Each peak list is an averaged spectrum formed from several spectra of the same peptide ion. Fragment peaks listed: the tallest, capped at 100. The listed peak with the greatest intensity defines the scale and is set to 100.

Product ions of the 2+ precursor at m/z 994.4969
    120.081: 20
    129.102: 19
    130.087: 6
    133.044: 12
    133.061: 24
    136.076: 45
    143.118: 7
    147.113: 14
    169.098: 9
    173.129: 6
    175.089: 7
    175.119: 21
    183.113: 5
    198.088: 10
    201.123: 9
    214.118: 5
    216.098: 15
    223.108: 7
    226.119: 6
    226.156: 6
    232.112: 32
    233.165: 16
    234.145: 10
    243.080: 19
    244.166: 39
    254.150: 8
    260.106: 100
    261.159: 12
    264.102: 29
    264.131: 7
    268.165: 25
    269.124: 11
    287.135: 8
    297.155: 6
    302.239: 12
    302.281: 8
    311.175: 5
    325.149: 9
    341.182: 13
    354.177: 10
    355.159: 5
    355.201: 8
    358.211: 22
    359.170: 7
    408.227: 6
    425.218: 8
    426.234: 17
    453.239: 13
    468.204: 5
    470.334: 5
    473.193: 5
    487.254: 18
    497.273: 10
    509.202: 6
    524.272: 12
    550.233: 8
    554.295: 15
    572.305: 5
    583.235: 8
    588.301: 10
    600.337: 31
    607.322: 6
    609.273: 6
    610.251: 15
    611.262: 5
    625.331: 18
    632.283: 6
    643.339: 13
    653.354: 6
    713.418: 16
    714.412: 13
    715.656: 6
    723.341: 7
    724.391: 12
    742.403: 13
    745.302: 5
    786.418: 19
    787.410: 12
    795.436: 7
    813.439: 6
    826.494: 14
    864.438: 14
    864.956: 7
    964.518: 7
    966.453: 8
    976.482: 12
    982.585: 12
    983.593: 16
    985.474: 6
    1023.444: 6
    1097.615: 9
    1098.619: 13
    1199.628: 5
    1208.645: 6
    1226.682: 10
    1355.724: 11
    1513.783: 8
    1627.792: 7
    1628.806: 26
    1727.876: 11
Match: SLATAAGAVAGGVAGQGVQSAMN (prob. 0.90)
Modified residues: none
Molecular formula: C81H138N26O30S
Explained intensity: 25%
Bonds covered: 9 of 22
Fragment annotation:
y1 133.061
a2 173.129
b2-H2O 183.113
b2 201.123
int. GGV 214.118
a3 244.166
b3-H2O 254.150
y2 264.102
int. QSA-H2O 269.124
int. QSA 287.135
b4-H2O 355.201
b5-H2O 426.234
b6-H2O 497.273
y5 550.233
b7-H2O 554.295
b7 572.305
b8-H2O 625.331
y6-NH3 632.283
b8 643.339
a9 714.412
b9-H2O 724.391
b9 742.403
b10-H2O 795.436
b10 813.439
precursor-H2O^2 985.474
b14 1097.615

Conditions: The sample originates from Escherichia coli. Dissociation method: HCD.